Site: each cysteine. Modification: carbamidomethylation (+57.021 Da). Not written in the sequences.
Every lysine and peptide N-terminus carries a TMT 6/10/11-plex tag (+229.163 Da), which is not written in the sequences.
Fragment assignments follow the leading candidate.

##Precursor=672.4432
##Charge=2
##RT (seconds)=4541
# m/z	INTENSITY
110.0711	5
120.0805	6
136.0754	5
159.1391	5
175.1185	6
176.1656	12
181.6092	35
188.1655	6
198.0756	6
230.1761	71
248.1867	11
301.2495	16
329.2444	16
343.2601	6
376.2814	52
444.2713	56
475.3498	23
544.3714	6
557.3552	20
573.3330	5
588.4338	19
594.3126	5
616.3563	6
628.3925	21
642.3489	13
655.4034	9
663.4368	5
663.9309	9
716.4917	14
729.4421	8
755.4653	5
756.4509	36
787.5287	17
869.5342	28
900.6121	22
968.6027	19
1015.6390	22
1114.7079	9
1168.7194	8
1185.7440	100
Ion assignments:
ion	m/z
y1 +K	376.2814
y2 +V	475.3498
y3 +L	588.4338
y4 +Q	716.4917
y5 +A	787.5287
y6 +L	900.6121
y7 +D	1015.6390
b1 +V	329.2444
b2 +D	444.2713
b3 +L	557.3552
b4 +A	628.3925
b5 +Q	756.4509
b6 +L	869.5342
b7 +V	968.6027
a1	301.2495
p-H2O^2	663.4368
p-NH3^2	663.9309
Peptide call: VDLAQLVK
Match probability: 99%
Molecular formula: C56[13C]8H112N12[15N]2O16 | Theoretical neutral mass: 1342.8590 Da | Explained intensity: 53% | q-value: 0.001 | Neutral mass: 1342.872 Da | Order not shown by the fragments: none

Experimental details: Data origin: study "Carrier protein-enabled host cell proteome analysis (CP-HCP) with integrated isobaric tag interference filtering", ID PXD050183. This sample is of Escherichia coli origin. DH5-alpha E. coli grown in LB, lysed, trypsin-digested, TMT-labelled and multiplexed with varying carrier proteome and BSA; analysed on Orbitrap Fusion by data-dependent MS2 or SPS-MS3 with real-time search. Sample details: strain: DH5-alpha; material: cell lysate digest; medium: LB broth. Proteins were digested with trypsin. Spectra from Orbitrap Fusion, fragmentation method HCD.